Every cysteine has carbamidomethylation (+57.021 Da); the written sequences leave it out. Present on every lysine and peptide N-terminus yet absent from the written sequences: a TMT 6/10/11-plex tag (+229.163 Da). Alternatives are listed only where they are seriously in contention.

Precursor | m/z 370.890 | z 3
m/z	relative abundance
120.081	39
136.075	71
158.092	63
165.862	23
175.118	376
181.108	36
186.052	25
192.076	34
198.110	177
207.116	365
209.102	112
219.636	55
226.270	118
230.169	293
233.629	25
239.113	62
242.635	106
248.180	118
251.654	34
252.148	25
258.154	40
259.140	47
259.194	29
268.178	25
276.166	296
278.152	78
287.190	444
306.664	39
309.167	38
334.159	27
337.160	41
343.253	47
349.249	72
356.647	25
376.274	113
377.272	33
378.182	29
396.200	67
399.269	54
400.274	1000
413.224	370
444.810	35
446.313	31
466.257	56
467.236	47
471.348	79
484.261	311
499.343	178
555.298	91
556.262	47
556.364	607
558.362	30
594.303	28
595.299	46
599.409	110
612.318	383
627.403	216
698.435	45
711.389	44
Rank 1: GLVGAAHTR [high, 99%]
Mods: only the fixed ones
Bonds covered: 8 of 8
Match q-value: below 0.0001
Protein: Tubby-related protein 3 (TULP3, O75386)
Protein's organism: Homo sapiens
Precursor neutral mass: 1109.648 Da
Stretches of unproven order: none
Ions assigned: {"y1-NH3": 158.09, "y1": 175.12, "internal AH-CO": 181.11, "y3-H2O++": 198.11, "y3++": 207.12, "internal AH": 209.10, "whole tag": 230.17, "y4-H2O++": 233.63, "internal HT": 239.11, "y4++": 242.64, "y2-H2O": 258.15, "y2-NH3": 259.14, "a1": 259.19, "y2": 276.17, "y5++": 278.15, "b1": 287.19, "y6++": 306.66, "internal GAAH": 337.16, "y3-NH3": 396.20, "b2": 400.27, "y3": 413.22, "y4-NH3": 467.24, "a3": 471.35, "y4": 484.26, "b3": 499.34, "y5": 555.30, "b4": 556.36, "y6-H2O": 594.30, "y6-NH3": 595.30, "a5": 599.41, "y6": 612.32, "b5": 627.40, "b6": 698.44, "y7": 711.39}

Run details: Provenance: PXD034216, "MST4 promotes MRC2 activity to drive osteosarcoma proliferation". The origin of the sample is Homo sapiens. Sample conditions: strain: SaOS-2; material: osteosarcoma cells; tmt mix: MST4 overexpression and empty vector control, three replicates each. Digestion of the proteins employed trypsin. Note that the data were acquired on Orbitrap Fusion with HCD fragmentation.